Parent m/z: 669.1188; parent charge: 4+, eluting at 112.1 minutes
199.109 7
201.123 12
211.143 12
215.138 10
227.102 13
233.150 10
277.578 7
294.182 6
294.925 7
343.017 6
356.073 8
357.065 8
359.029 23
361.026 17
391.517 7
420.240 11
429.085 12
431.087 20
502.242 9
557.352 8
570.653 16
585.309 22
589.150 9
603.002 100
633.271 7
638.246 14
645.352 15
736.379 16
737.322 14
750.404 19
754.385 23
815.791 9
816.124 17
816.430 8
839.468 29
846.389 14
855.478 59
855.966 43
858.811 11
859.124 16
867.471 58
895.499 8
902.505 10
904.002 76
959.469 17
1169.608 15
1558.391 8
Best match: VEGRPGASLPPLNLQELEKDLIER (probable, 90%)
Theoretical neutral mass: 2672.4497 Da
Error: -1.4 ppm
Intensity explained: 53%
Cleavages seen: 8 of 23
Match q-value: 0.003
Protein: Pyruvate carboxylase (Pc, A0A8C2LM04)
Residues: 975-998
Organism: Cricetulus griseus
Measured neutral mass: 2672.446 Da
Order not shown by the fragments: G3-S8, P11-L12, N13-L17, E18-K19, D20-R24
Peak labels:
  201.12 a2
  211.14 internal LP
  570.65 y14³⁺
  603.00 y15³⁺
  645.35 y5
  736.38 b8-H2O
  750.40 y12²⁺
  754.39 b8
  815.79 y22³⁺
  816.12 y22³⁺ M+1
  855.48 y14²⁺
  858.81 y23³⁺
  867.47 b9
  895.50 y15-NH3²⁺
  902.51 y7
  904.00 y15²⁺

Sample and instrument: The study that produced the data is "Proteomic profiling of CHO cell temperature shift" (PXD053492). Organism of origin: Cricetulus griseus. Recorded for this sample: strain: CHO-K1 (monoclonal antibody producing); material: cells; medium: SFM-II; treatment: 37 °C (no shift). The enzyme used for digestion was trypsin. Setup: Orbitrap Eclipse, HCD.